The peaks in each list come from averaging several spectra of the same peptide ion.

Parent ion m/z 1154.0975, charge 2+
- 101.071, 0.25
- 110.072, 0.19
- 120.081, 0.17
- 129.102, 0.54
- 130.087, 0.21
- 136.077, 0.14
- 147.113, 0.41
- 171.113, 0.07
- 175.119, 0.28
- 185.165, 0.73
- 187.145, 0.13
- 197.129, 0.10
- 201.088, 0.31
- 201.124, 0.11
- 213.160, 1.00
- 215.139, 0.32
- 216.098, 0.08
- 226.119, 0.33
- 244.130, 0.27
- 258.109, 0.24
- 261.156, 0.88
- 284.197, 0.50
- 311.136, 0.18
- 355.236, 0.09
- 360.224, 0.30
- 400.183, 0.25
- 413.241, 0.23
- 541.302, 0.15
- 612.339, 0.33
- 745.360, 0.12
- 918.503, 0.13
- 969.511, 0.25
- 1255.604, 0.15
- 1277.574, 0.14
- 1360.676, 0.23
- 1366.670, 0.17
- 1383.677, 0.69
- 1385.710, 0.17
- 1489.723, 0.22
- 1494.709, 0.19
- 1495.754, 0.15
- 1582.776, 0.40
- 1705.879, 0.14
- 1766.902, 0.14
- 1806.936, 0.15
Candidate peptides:
1) VLAEQALAQPTTDELMTLVNK, carrying a sodium ion in place of a proton (+21.982 Da) at an undetermined site 99%
Protein's organism: Escherichia coli
What each peak is: 147.113 is y1, 261.156 is y2, 360.224 is y3, 969.511 is y8, 1383.677 is y12, 1582.776 is y14, 1766.902 is y16, 213.160 is b2, 284.197 is b3, 413.241 is b4, 541.302 is b5, 612.339 is b6, 1489.723 is b14, 129.102 is y1-H2O, 130.087 is y1-NH3, 244.130 is y2-NH3, 1366.670 is y12-NH3, 1494.709 is y13-NH3, 185.165 is a2, 187.145 is int. TL-CO, 197.129 is int. TL-H2O, 201.088 is int. AE, 215.139 is int. TL, 226.119 is int. QP, 258.109 is int. EQ, 400.183 is int. AEQA, 101.071 is Imm-Q

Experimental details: The specimen is from Escherichia coli. Fragmentation = HCD.